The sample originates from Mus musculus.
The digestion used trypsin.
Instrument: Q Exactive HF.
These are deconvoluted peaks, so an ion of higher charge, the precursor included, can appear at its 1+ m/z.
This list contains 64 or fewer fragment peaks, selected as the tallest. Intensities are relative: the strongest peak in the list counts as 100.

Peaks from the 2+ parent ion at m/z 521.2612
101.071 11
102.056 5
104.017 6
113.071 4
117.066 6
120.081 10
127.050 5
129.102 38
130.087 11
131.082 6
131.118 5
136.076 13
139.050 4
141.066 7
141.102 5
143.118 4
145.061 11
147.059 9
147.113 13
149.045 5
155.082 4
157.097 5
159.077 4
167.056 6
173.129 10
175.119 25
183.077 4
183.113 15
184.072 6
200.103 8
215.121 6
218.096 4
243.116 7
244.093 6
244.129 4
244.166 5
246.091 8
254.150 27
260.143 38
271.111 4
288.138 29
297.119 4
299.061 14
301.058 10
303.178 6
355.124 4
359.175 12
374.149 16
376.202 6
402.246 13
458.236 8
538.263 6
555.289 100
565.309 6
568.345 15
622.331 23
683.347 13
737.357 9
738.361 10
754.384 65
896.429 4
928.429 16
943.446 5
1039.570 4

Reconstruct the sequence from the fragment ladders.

With m/z 521.2612 and charge 2+, the precursor has a neutral mass of 1040.508 Da.

y ions in order from the C-terminus, measured from water plus a proton (19.018):
y1 175.119: +156.101 = R
y(n) 458.236: +283.117 = perhaps P + W (order unknown)
y(n) 555.289: +97.053 = P
y(n) 683.347: +128.058 = Q
y(n) 754.384: +71.037 = A
y(n) 928.429: +174.045 = possibly S + S
From the final y ion to the whole peptide (MH+): 113.09 = L/I

b series (read from the N-terminus; start 1.007, a proton):
b2 288.138: +287.131 = perhaps M + R, or T + W (order unknown)
b3 359.175: +71.037 = A
b(n) 738.361: +379.186 = an unassigned stretch
End of the b ladder to MH+ - H2O: 285.14 = perhaps E + R, or V + W (order unknown)

From b 738.361, y 458.236 and the neutral mass: 154.07 = perhaps G + P (order unknown)
From b 738.361, y 175.119 and the neutral mass: 129.04 = E

These singly charged ions give only part of the sequence: L<174.045>AQP<154.07>ER. L is written for L/I.

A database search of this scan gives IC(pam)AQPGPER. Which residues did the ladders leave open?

174.045: C(pam), 174.046 by calculation
154.07: GP, 154.074 by calculation
Its calculated mass is 1040.507 Da, and the precursor gives 1040.508.

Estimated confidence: 90%
Labelled peaks:
175.119	y1
458.236	y4
555.289	y5
683.347	y6
754.384	y7
928.429	y8
288.138	b2
359.175	b3
738.361	b7
538.263	y5-NH3
737.357	y7-NH3
260.143	a2
155.082	PG internal
200.103	AQ internal
218.096	C(pam)A-CO internal
246.091	C(pam)A internal
374.149	C(pam)AQ internal
101.071	imm Q
102.056	imm E